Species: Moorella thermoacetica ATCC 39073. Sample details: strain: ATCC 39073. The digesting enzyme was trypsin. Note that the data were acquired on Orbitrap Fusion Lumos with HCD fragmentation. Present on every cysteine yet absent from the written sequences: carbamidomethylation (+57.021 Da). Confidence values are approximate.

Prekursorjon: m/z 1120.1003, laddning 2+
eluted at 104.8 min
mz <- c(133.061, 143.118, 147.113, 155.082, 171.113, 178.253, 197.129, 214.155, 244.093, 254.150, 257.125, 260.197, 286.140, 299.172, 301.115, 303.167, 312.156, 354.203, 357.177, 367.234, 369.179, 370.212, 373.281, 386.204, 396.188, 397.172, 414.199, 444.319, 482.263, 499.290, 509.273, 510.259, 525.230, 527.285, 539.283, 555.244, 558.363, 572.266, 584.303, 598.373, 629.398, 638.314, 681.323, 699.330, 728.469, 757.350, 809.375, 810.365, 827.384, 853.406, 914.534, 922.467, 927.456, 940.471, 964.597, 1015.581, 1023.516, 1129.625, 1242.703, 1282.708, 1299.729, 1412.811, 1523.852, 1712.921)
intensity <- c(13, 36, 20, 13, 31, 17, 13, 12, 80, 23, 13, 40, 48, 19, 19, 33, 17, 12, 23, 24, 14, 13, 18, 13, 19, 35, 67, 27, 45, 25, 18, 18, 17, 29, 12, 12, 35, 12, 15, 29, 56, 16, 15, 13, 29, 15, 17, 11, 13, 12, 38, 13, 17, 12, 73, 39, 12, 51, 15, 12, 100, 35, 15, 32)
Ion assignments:
147.113: y_1 +K
260.197: y_2 +I
373.281: y_3 +I
444.319: y_4 +A
558.363: y_5 +N
629.398: y_6 +A
728.469: y_7 +V
914.534: y_9 +GE
1015.581: y_10 +T
1129.625: y_11 +N
1242.703: y_12 +L
1299.729: y_13 +G
1412.811: y_14 +L
1712.921: y_17 +GDQ
171.113: b_2 +GL
286.140: b_3 +D
414.199: b_4 +Q
527.285: b_5 +L
584.303: b_6 +G
699.330: b_7 +D
827.384: b_8 +Q
940.471: b_9 +L
1282.708: y_13-NH3
1523.852: y_15-NH3
396.188: b_4-H2O
397.172: b_4-NH3
509.273: b_5-H2O
510.259: b_5-NH3
681.323: b_7-H2O
809.375: b_8-H2O
810.365: b_8-NH3
922.467: b_9-H2O
143.118: a_2
386.204: a_4
499.290: a_5
244.093: internal-DQ
257.125: internal-ANA
299.172: internal-QLG
301.115: internal-GDQ
357.177: internal-LDQ
370.212: internal-ANAI
Best match: GLDQLGDQLGLNTGEVANAIIK (confidence 0.99)
Calculated monoisotopic mass: 2238.1856 Da | Explained intensity: 72% | Cleavages seen: 19 of 21 | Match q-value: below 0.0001 | Observed mass: 2238.186 Da | Residues the ladder does not order: G1-L2, G14-E15